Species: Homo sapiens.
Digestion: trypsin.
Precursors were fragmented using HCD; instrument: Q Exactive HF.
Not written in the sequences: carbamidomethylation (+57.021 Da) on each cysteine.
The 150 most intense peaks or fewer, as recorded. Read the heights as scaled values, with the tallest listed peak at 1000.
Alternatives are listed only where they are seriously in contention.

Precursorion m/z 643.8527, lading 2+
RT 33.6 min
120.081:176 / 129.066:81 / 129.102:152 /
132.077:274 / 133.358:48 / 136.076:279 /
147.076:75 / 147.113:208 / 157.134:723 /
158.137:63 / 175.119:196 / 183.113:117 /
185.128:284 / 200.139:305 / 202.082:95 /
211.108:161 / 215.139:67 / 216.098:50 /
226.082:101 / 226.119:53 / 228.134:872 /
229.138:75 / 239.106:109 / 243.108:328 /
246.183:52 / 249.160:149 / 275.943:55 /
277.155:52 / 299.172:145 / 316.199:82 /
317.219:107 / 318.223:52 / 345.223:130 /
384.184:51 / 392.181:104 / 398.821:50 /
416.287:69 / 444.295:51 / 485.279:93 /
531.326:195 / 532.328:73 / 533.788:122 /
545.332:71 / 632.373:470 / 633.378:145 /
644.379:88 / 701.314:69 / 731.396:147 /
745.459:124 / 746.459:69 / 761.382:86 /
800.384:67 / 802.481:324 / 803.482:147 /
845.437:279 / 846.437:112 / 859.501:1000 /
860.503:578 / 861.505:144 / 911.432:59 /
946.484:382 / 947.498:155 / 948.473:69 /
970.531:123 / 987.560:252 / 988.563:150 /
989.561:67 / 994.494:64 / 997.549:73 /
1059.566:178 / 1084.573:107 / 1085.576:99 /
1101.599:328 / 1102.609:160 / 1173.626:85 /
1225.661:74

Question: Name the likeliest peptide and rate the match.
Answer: INITNGEEVAVK, probability 0.99

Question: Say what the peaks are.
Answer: 129.10 (y1-18), 147.11 (y1), 200.14 (a2), 211.11 (b2-17), 228.13 (b2), 229.14 (b2 13C), 246.18 (y2), 317.22 (y3), 318.22 (y3 13C), 416.29 (y4), 545.33 (y5), 731.40 (y7), 845.44 (y8), 846.44 (y8 13C), 946.48 (y9), 1059.57 (y10), 1173.63 (y11)

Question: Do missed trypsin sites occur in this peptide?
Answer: There are none.

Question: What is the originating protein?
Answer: Casein kinase I isoform alpha (CSNK1A1, P48729), residues 35 to 46.

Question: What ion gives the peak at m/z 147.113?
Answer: m/z 147.113 corresponds to y1, i.e. the last residue (K), charge 1+.

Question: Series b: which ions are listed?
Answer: b2.